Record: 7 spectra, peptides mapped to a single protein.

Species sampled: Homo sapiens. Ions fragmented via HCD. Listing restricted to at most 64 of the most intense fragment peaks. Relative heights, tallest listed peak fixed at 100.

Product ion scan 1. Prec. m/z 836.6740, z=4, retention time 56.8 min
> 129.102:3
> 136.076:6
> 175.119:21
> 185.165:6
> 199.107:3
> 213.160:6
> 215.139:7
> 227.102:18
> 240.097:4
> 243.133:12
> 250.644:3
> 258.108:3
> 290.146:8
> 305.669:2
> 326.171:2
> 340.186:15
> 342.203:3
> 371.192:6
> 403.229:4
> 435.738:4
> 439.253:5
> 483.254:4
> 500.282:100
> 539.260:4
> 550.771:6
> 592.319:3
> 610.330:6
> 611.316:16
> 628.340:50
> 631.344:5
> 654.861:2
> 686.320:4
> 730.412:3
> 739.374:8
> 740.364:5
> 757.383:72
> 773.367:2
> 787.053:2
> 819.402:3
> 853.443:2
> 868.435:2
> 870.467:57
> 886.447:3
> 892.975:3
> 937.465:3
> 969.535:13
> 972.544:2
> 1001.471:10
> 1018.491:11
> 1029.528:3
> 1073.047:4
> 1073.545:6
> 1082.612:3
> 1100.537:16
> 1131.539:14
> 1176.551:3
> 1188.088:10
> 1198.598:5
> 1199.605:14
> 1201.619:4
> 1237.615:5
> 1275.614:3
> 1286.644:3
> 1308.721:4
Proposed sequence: SSNLHFSLDVVSGTDGQKYPELVLEQPLDR (prob. 99%)
Peak assignments:
> 129.102:3 = unknown
> 136.076:6 = Y immonium
> 175.119:21 = y1+
> 185.165:6 = internal LV-CO
> 199.107:3 = internal PE-CO
> 213.160:6 = internal LV
> 215.139:7 = internal EL-CO
> 227.102:18 = internal PE
> 240.097:4 = internal EQ-H2O
> 243.133:12 = internal EL
> 250.644:3 = y4++
> 258.108:3 = internal EQ
> 290.146:8 = y2+
> 305.669:2 = y5-H2O++
> 326.171:2 = internal PLD
> 340.186:15 = internal PEL
> 342.203:3 = internal ELV
> 371.192:6 = internal LEQ
> 403.229:4 = y3+
> 435.738:4 = y7++
> 439.253:5 = internal PELV
> 483.254:4 = y4-NH3+
> 500.282:100 = y4+
> 539.260:4 = b5+
> 550.771:6 = b10++
> 592.319:3 = unknown
> 610.330:6 = y5-H2O+
> 611.316:16 = y5-NH3+
> 628.340:50 = y5+
> 631.344:5 = unknown
> 654.861:2 = y11++
> 686.320:4 = b6+
> 730.412:3 = unknown
> 739.374:8 = y6-H2O+
> 740.364:5 = y6-NH3+
> 757.383:72 = y6+
> 773.367:2 = unknown
> 787.053:2 = unknown
> 819.402:3 = unknown
> 853.443:2 = y7-NH3+
> 868.435:2 = b8-H2O+
> 870.467:57 = y7+
> 886.447:3 = b8+
> 892.975:3 = y15++
> 937.465:3 = unknown
> 969.535:13 = y8+
> 972.544:2 = unknown
> 1001.471:10 = b9+
> 1018.491:11 = b19++
> 1029.528:3 = y18++
> 1073.047:4 = y19++
> 1073.545:6 = y19++ 13C
> 1082.612:3 = y9+
> 1100.537:16 = b10+
> 1131.539:14 = b21++
> 1176.551:3 = unknown
> 1188.088:10 = b22++
> 1198.598:5 = unknown
> 1199.605:14 = b11+
> 1201.619:4 = unknown
> 1237.615:5 = b23++
> 1275.614:3 = unknown
> 1286.644:3 = b12+
> 1308.721:4 = y11+

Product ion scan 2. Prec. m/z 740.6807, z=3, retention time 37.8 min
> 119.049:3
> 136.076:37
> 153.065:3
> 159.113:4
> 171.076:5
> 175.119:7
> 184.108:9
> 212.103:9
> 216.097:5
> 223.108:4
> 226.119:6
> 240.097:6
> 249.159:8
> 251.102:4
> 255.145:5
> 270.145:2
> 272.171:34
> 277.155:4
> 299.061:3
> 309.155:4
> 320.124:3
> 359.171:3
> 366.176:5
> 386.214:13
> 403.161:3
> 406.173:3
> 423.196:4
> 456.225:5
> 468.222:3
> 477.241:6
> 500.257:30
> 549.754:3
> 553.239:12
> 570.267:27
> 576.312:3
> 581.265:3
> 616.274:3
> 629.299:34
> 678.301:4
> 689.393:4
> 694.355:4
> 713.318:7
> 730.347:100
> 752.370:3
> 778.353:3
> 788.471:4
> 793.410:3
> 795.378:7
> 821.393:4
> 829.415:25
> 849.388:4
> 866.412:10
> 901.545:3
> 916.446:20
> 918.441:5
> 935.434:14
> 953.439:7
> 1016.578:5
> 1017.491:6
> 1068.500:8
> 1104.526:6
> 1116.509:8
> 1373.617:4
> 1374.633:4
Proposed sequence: NPPNFPQASYSTSVTENNPR (prob. 99%)
Peak assignments:
> 119.049:3 = unknown
> 136.076:37 = Y immonium
> 153.065:3 = unknown
> 159.113:4 = unknown
> 171.076:5 = unknown
> 175.119:7 = y1+
> 184.108:9 = a2+
> 212.103:9 = b2+
> 216.097:5 = unknown
> 223.108:4 = internal SY-CO
> 226.119:6 = internal PQ
> 240.097:6 = unknown
> 249.159:8 = unknown
> 251.102:4 = internal SY
> 255.145:5 = y2-NH3+
> 270.145:2 = unknown
> 272.171:34 = y2+
> 277.155:4 = unknown
> 299.061:3 = unknown
> 309.155:4 = b3+
> 320.124:3 = unknown
> 359.171:3 = internal PNF
> 366.176:5 = unknown
> 386.214:13 = y3+
> 403.161:3 = unknown
> 406.173:3 = b4-NH3+
> 423.196:4 = b4+
> 456.225:5 = internal PPNF
> 468.222:3 = unknown
> 477.241:6 = unknown
> 500.257:30 = y4+
> 549.754:3 = unknown
> 553.239:12 = b5-NH3+
> 570.267:27 = b5+
> 576.312:3 = unknown
> 581.265:3 = unknown
> 616.274:3 = unknown
> 629.299:34 = y5+
> 678.301:4 = unknown
> 689.393:4 = unknown
> 694.355:4 = unknown
> 713.318:7 = y6-NH3+
> 730.347:100 = y6+
> 752.370:3 = unknown
> 778.353:3 = b7-NH3+
> 788.471:4 = unknown
> 793.410:3 = unknown
> 795.378:7 = b7+
> 821.393:4 = unknown
> 829.415:25 = y7+
> 849.388:4 = b8-NH3+
> 866.412:10 = b8+
> 901.545:3 = unknown
> 916.446:20 = y8+
> 918.441:5 = unknown
> 935.434:14 = b9-H2O+
> 953.439:7 = b9+
> 1016.578:5 = unknown
> 1017.491:6 = y9+
> 1068.500:8 = unknown
> 1104.526:6 = y10+
> 1116.509:8 = b10+
> 1373.617:4 = b13-H2O+
> 1374.633:4 = unknown

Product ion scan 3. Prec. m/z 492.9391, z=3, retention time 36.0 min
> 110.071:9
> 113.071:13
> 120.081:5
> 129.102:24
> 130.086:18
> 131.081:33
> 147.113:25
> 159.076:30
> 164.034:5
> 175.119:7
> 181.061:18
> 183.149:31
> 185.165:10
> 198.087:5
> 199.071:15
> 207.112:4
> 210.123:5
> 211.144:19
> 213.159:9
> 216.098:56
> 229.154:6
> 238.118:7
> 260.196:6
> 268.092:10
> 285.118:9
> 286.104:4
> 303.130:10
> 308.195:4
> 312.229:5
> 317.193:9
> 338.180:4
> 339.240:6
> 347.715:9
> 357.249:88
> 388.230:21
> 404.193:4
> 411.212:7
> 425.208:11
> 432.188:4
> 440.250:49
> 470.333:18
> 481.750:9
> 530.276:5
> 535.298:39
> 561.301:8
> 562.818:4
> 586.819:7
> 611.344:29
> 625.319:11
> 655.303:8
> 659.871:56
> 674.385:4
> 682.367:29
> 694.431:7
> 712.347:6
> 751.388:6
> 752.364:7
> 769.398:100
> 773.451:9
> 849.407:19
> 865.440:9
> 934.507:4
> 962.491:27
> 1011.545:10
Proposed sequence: GTPPLSTESHIPLK (prob. 99%)
Peak assignments:
> 110.071:9 = H immonium
> 113.071:13 = unknown
> 120.081:5 = unknown
> 129.102:24 = y1-H2O+
> 130.086:18 = y1-NH3+
> 131.081:33 = a2+
> 147.113:25 = y1+
> 159.076:30 = b2+
> 164.034:5 = unknown
> 175.119:7 = unknown
> 181.061:18 = unknown
> 183.149:31 = unknown
> 185.165:10 = unknown
> 198.087:5 = unknown
> 199.071:15 = unknown
> 207.112:4 = unknown
> 210.123:5 = unknown
> 211.144:19 = unknown
> 213.159:9 = unknown
> 216.098:56 = unknown
> 229.154:6 = unknown
> 238.118:7 = b3-H2O+
> 260.196:6 = y2+
> 268.092:10 = unknown
> 285.118:9 = unknown
> 286.104:4 = unknown
> 303.130:10 = unknown
> 308.195:4 = internal PPL
> 312.229:5 = unknown
> 317.193:9 = unknown
> 338.180:4 = internal SHI
> 339.240:6 = y3-H2O+
> 347.715:9 = y6++
> 357.249:88 = y3+
> 388.230:21 = unknown
> 404.193:4 = unknown
> 411.212:7 = unknown
> 425.208:11 = unknown
> 432.188:4 = unknown
> 440.250:49 = y12+++
> 470.333:18 = y4+
> 481.750:9 = unknown
> 530.276:5 = unknown
> 535.298:39 = unknown
> 561.301:8 = unknown
> 562.818:4 = y10++
> 586.819:7 = unknown
> 611.344:29 = y11++
> 625.319:11 = internal PPLSTE
> 655.303:8 = unknown
> 659.871:56 = y12++
> 674.385:4 = unknown
> 682.367:29 = unknown
> 694.431:7 = unknown
> 712.347:6 = unknown
> 751.388:6 = unknown
> 752.364:7 = unknown
> 769.398:100 = unknown
> 773.451:9 = unknown
> 849.407:19 = unknown
> 865.440:9 = unknown
> 934.507:4 = unknown
> 962.491:27 = unknown
> 1011.545:10 = y9+

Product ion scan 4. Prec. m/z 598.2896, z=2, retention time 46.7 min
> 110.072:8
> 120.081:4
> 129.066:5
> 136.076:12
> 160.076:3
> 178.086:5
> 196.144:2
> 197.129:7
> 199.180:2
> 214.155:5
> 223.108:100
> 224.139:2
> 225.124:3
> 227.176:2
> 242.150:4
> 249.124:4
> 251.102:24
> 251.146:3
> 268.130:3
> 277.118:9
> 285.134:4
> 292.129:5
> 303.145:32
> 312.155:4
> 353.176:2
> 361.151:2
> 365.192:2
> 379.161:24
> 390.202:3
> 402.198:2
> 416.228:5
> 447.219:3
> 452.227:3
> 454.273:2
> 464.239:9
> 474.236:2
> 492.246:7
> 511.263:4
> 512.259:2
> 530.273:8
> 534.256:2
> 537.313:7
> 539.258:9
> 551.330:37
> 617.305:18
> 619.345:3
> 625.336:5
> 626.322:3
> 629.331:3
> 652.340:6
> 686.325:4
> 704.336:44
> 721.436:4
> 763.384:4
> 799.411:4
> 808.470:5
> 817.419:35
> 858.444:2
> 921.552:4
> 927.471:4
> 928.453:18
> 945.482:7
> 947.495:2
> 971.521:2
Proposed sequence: SYQLSSNLHF (prob. 99%)
Peak assignments:
> 110.072:8 = H immonium
> 120.081:4 = F immonium
> 129.066:5 = unknown
> 136.076:12 = Y immonium
> 160.076:3 = unknown
> 178.086:5 = unknown
> 196.144:2 = unknown
> 197.129:7 = unknown
> 199.180:2 = unknown
> 214.155:5 = internal QL-CO
> 223.108:100 = a2+
> 224.139:2 = unknown
> 225.124:3 = unknown
> 227.176:2 = unknown
> 242.150:4 = internal QL
> 249.124:4 = unknown
> 251.102:24 = b2+
> 251.146:3 = unknown
> 268.130:3 = unknown
> 277.118:9 = unknown
> 285.134:4 = y2-H2O+
> 292.129:5 = internal YQ
> 303.145:32 = y2+
> 312.155:4 = unknown
> 353.176:2 = unknown
> 361.151:2 = b3-H2O+
> 365.192:2 = internal NLH
> 379.161:24 = b3+
> 390.202:3 = unknown
> 402.198:2 = internal LSSN
> 416.228:5 = y3+
> 447.219:3 = unknown
> 452.227:3 = internal SNLH
> 454.273:2 = unknown
> 464.239:9 = y8-H2O++
> 474.236:2 = b4-H2O+
> 492.246:7 = b4+
> 511.263:4 = unknown
> 512.259:2 = y4-H2O+
> 530.273:8 = y4+
> 534.256:2 = unknown
> 537.313:7 = unknown
> 539.258:9 = unknown
> 551.330:37 = unknown
> 617.305:18 = y5+
> 619.345:3 = unknown
> 625.336:5 = unknown
> 626.322:3 = unknown
> 629.331:3 = unknown
> 652.340:6 = unknown
> 686.325:4 = y6-H2O+
> 704.336:44 = y6+
> 721.436:4 = unknown
> 763.384:4 = unknown
> 799.411:4 = y7-H2O+
> 808.470:5 = unknown
> 817.419:35 = y7+
> 858.444:2 = unknown
> 921.552:4 = unknown
> 927.471:4 = y8-H2O+
> 928.453:18 = y8-NH3+
> 945.482:7 = y8+
> 947.495:2 = unknown
> 971.521:2 = unknown

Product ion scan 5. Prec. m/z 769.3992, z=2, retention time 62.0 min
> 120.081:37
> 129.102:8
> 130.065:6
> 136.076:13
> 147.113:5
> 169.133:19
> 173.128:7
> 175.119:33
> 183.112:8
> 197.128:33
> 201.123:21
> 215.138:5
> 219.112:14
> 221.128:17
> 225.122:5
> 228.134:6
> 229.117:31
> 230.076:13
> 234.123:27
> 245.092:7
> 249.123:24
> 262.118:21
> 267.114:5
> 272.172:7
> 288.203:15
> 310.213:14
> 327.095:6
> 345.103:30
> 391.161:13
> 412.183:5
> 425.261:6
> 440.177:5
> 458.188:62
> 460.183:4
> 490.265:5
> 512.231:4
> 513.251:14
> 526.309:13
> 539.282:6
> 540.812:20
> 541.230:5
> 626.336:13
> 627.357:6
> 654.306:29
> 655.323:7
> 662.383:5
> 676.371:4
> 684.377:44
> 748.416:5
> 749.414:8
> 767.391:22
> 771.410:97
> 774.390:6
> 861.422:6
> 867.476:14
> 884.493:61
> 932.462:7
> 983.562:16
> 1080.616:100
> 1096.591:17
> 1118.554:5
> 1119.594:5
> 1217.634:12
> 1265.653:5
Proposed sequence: LDGGDPVLSGTTHIR (prob. 99%)
Peak assignments:
> 120.081:37 = unknown
> 129.102:8 = unknown
> 130.065:6 = unknown
> 136.076:13 = unknown
> 147.113:5 = unknown
> 169.133:19 = internal PV-CO
> 173.128:7 = unknown
> 175.119:33 = y1+
> 183.112:8 = unknown
> 197.128:33 = internal PV
> 201.123:21 = a2+
> 215.138:5 = unknown
> 219.112:14 = unknown
> 221.128:17 = unknown
> 225.122:5 = unknown
> 228.134:6 = unknown
> 229.117:31 = b2+
> 230.076:13 = internal DGG
> 234.123:27 = unknown
> 245.092:7 = unknown
> 249.123:24 = unknown
> 262.118:21 = unknown
> 267.114:5 = unknown
> 272.172:7 = unknown
> 288.203:15 = y2+
> 310.213:14 = internal PVL
> 327.095:6 = unknown
> 345.103:30 = internal DGGD
> 391.161:13 = unknown
> 412.183:5 = unknown
> 425.261:6 = y3+
> 440.177:5 = b5-H2O+
> 458.188:62 = b5+
> 460.183:4 = unknown
> 490.265:5 = unknown
> 512.231:4 = unknown
> 513.251:14 = unknown
> 526.309:13 = y4+
> 539.282:6 = unknown
> 540.812:20 = y10++
> 541.230:5 = unknown
> 626.336:13 = unknown
> 627.357:6 = y5+
> 654.306:29 = b7+
> 655.323:7 = unknown
> 662.383:5 = unknown
> 676.371:4 = unknown
> 684.377:44 = y6+
> 748.416:5 = unknown
> 749.414:8 = unknown
> 767.391:22 = b8+
> 771.410:97 = y7+
> 774.390:6 = unknown
> 861.422:6 = unknown
> 867.476:14 = y8-NH3+
> 884.493:61 = y8+
> 932.462:7 = unknown
> 983.562:16 = y9+
> 1080.616:100 = y10+
> 1096.591:17 = unknown
> 1118.554:5 = unknown
> 1119.594:5 = unknown
> 1217.634:12 = unknown
> 1265.653:5 = unknown

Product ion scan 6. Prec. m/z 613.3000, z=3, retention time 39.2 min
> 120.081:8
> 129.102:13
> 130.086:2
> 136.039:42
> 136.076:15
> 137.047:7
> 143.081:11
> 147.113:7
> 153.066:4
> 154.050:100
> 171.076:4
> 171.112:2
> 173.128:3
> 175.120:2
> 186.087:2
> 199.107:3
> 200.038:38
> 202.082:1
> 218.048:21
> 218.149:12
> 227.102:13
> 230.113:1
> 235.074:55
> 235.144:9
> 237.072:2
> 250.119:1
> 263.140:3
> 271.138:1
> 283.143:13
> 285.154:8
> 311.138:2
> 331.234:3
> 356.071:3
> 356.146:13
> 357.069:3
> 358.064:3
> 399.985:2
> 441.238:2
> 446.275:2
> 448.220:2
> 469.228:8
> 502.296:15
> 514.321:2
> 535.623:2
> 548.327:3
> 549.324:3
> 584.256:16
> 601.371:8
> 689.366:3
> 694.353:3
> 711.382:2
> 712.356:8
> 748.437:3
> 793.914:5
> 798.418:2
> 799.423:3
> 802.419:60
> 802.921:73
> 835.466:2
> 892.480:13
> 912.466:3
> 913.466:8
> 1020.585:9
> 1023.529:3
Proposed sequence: SM[Oxidation]PEELDKGSFVGNIAK (prob. 90%)
Peak assignments:
> 120.081:8 = F immonium
> 129.102:13 = y1-H2O+
> 130.086:2 = y1-NH3+
> 136.039:42 = unknown
> 136.076:15 = unknown
> 137.047:7 = unknown
> 143.081:11 = unknown
> 147.113:7 = y1+
> 153.066:4 = unknown
> 154.050:100 = unknown
> 171.076:4 = b2-CH4SO+
> 171.112:2 = unknown
> 173.128:3 = unknown
> 175.120:2 = unknown
> 186.087:2 = unknown
> 199.107:3 = unknown
> 200.038:38 = unknown
> 202.082:1 = unknown
> 218.048:21 = unknown
> 218.149:12 = y2+
> 227.102:13 = unknown
> 230.113:1 = unknown
> 235.074:55 = b2+
> 235.144:9 = unknown
> 237.072:2 = unknown
> 250.119:1 = unknown
> 263.140:3 = unknown
> 271.138:1 = internal VGN
> 283.143:13 = unknown
> 285.154:8 = internal GNI
> 311.138:2 = unknown
> 331.234:3 = y3+
> 356.071:3 = unknown
> 356.146:13 = internal PEE
> 357.069:3 = unknown
> 358.064:3 = unknown
> 399.985:2 = unknown
> 441.238:2 = unknown
> 446.275:2 = unknown
> 448.220:2 = unknown
> 469.228:8 = internal PEEL
> 502.296:15 = y5+
> 514.321:2 = unknown
> 535.623:2 = unknown
> 548.327:3 = unknown
> 549.324:3 = unknown
> 584.256:16 = internal PEELD
> 601.371:8 = y6+
> 689.366:3 = y13++
> 694.353:3 = unknown
> 711.382:2 = unknown
> 712.356:8 = unknown
> 748.437:3 = y7+
> 793.914:5 = y15-NH3++
> 798.418:2 = unknown
> 799.423:3 = unknown
> 802.419:60 = y15++
> 802.921:73 = y15++ 13C
> 835.466:2 = y8+
> 892.480:13 = y9+
> 912.466:3 = unknown
> 913.466:8 = unknown
> 1020.585:9 = y10+
> 1023.529:3 = unknown

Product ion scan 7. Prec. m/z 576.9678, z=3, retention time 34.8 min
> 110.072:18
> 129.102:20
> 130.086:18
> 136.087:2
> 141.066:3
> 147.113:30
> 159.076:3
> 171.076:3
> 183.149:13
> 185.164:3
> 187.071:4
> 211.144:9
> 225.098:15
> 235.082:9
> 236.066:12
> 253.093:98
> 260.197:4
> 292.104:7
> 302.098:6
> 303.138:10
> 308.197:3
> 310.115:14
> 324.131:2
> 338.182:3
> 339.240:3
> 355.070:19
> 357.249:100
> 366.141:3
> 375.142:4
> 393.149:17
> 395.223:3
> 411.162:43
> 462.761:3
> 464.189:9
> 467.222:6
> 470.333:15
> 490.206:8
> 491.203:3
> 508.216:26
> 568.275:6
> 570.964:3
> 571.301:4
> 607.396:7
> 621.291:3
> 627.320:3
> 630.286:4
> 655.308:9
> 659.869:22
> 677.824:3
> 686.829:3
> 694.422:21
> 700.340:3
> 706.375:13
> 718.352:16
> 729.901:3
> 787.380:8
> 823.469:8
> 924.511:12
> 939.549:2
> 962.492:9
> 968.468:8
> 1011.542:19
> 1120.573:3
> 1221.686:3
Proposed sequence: DHGTPPLSTESHIPLK (prob. 99%)
Peak assignments:
> 110.072:18 = H immonium
> 129.102:20 = y1-H2O+
> 130.086:18 = y1-NH3+
> 136.087:2 = unknown
> 141.066:3 = internal GT-H2O
> 147.113:30 = y1+
> 159.076:3 = internal GT
> 171.076:3 = unknown
> 183.149:13 = internal PL-CO
> 185.164:3 = unknown
> 187.071:4 = unknown
> 211.144:9 = internal PL
> 225.098:15 = a2+
> 235.082:9 = b2-H2O+
> 236.066:12 = unknown
> 253.093:98 = b2+
> 260.197:4 = y2+
> 292.104:7 = b3-H2O+
> 302.098:6 = unknown
> 303.138:10 = b6++
> 308.197:3 = internal PPL
> 310.115:14 = b3+
> 324.131:2 = unknown
> 338.182:3 = internal SHI
> 339.240:3 = y3-H2O+
> 355.070:19 = unknown
> 357.249:100 = y3+
> 366.141:3 = unknown
> 375.142:4 = unknown
> 393.149:17 = b4-H2O+
> 395.223:3 = unknown
> 411.162:43 = b4+
> 462.761:3 = y8++
> 464.189:9 = unknown
> 467.222:6 = internal ESHI
> 470.333:15 = y4+
> 490.206:8 = b5-H2O+
> 491.203:3 = unknown
> 508.216:26 = b5+
> 568.275:6 = unknown
> 570.964:3 = precursor-H2O+++
> 571.301:4 = precursor-H2O+++ 13C
> 607.396:7 = y5+
> 621.291:3 = unknown
> 627.320:3 = unknown
> 630.286:4 = b12++
> 655.308:9 = unknown
> 659.869:22 = y12++
> 677.824:3 = b13-H2O++
> 686.829:3 = b13++
> 694.422:21 = y6+
> 700.340:3 = b7-H2O+
> 706.375:13 = unknown
> 718.352:16 = b7+
> 729.901:3 = y14-H2O++
> 787.380:8 = b8-H2O+
> 823.469:8 = y7+
> 924.511:12 = y8+
> 939.549:2 = unknown
> 962.492:9 = unknown
> 968.468:8 = unknown
> 1011.542:19 = y9+
> 1120.573:3 = unknown
> 1221.686:3 = y11+

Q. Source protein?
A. Protocadherin gamma-A5 (PCDHGA5, Q9Y5G8).

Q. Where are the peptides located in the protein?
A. SMPEELDKGSFVGNIAK (34-50), SYQLSSNLHF (169-178), SSNLHFSLDVVSGTDGQKYPELVLEQPLDR (173-202), LDGGDPVLSGTTHIR (215-229), DHGTPPLSTESHIPLK (426-441), GTPPLSTESHIPLK (428-441), NPPNFPQASYSTSVTENNPR (448-467).

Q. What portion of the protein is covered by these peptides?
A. They cover 102 of 931 residues (11%).